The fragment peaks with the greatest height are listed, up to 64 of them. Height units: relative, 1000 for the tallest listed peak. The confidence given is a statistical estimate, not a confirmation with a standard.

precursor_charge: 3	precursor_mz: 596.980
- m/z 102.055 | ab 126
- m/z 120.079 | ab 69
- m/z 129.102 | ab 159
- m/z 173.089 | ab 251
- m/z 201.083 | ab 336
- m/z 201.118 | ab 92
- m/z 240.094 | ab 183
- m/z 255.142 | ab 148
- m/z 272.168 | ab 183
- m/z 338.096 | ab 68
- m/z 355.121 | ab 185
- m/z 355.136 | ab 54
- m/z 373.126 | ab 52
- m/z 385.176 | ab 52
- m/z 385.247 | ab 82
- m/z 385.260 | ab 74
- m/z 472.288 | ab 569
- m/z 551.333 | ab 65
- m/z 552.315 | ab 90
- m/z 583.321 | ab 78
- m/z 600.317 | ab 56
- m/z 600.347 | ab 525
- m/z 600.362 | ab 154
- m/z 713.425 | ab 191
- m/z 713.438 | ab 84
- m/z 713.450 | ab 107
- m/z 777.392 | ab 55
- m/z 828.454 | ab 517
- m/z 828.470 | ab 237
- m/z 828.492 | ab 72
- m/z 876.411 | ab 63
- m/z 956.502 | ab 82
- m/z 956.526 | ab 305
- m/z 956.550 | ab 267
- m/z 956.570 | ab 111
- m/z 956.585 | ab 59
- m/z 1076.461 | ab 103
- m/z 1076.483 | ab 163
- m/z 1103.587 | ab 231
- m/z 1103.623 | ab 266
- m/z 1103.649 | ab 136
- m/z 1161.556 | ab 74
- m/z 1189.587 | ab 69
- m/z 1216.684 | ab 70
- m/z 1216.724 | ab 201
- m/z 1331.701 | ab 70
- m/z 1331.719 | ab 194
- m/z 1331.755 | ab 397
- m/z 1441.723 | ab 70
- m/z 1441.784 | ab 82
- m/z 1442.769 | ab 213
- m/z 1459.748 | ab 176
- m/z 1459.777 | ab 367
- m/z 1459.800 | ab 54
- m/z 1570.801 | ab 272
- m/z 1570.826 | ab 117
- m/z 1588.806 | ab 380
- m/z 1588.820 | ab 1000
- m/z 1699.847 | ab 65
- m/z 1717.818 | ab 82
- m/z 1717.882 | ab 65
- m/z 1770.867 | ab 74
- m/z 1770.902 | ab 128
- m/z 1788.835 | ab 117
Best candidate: AEEQDLFKDIQSLPR (confident, 99%)
PTMs: none | Theoretical neutral mass: 1787.9054 Da | Backbone bonds with an ion: 13 of 14 | Observed mass: 1787.918 Da
Ion assignments: 102.055 Imm-E, 120.079 Imm-F, 173.089 a2, 201.083 b2, 255.142 y2-NH3, 272.168 y2, 385.260 y3, 472.288 y4, 552.315 y9++, 583.321 y5-NH3, 600.347 y5, 713.425 y6, 828.454 y7, 956.550 y8, 1076.483 b9, 1103.623 y9, 1189.587 b10, 1216.724 y10, 1331.719 y11, 1441.784 y12-H2O, 1442.769 y12-NH3, 1459.800 y12, 1570.826 y13-H2O, 1588.820 y13, 1699.847 y14-H2O, 1717.882 y14

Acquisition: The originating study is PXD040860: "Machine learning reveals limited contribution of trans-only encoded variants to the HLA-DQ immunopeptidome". This sample is of Homo sapiens origin. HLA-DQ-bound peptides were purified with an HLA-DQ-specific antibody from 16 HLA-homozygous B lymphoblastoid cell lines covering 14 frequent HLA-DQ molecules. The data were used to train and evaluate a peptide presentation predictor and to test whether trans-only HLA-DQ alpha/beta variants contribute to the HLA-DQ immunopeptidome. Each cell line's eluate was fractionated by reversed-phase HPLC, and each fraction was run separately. The sample: run type: fraction series; strain: IHW09061; material: HLA-homozygous B lymphoblastoid cells; medium: RPMI with 15% fetal bovine serum and sodium pyruvate; extract: HLA-DQ-bound peptides (SPVL3 antibody affinity eluate); fraction: RP-HPLC fraction 23. Which protease was used? None; the peptides were measured undigested. Instrument: TripleTOF 5600.